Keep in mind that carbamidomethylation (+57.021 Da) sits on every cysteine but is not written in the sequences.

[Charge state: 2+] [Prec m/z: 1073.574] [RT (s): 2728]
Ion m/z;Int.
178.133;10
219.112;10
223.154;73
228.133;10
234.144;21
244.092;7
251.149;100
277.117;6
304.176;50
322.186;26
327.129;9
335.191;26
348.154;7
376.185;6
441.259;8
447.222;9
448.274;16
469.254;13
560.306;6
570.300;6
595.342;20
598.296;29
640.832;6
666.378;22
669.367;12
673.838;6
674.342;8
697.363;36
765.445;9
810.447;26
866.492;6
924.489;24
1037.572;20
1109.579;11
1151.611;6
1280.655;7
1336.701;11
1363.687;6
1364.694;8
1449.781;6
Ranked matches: {"HLAFEVINLNETVAFLTSK": "99%"}
Molecular formula: C99H156N24O29
Cleavages seen: 16 of 18
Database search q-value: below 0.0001
Taxon: Flavobacterium johnsoniae
Neutral mass: 2145.133 Da
Order not fixed by the main ion series: H1-L2, S18-K19
Peak annotations: 234.144 is y2; 335.191 is y3; 448.274 is y4; 595.342 is y5; 666.378 is y6; 765.445 is y7; 866.492 is y8; 1109.579 is y10; 1336.701 is y12; 1449.781 is y13; 251.149 is b2; 322.186 is b3; 469.254 is b4; 598.296 is b5; 697.363 is b6; 810.447 is b7; 924.489 is b8; 1037.572 is b9; 1151.611 is b10; 1280.655 is b11; 640.832 is b11^2+; 304.176 is b3-H2O; 1363.687 is b12-H2O; 223.154 is a2; 441.259 is a4; 570.300 is a5; 669.367 is a6; 219.112 is int AF; 228.133 is int IN; 244.092 is int NE; 277.117 is int FE; 348.154 is int AFE; 376.185 is int FEV; 447.222 is int AFEV; 1364.694 is b12-H2O isotope

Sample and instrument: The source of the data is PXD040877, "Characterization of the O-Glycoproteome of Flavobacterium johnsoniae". Biological source: Flavobacterium johnsoniae UW101. The sample: strain: UW101; material: soluble fraction; extract: SDS-PAGE gel bands, trypsin digest. Digestion enzyme: trypsin. Spectra were acquired on Orbitrap Fusion Lumos.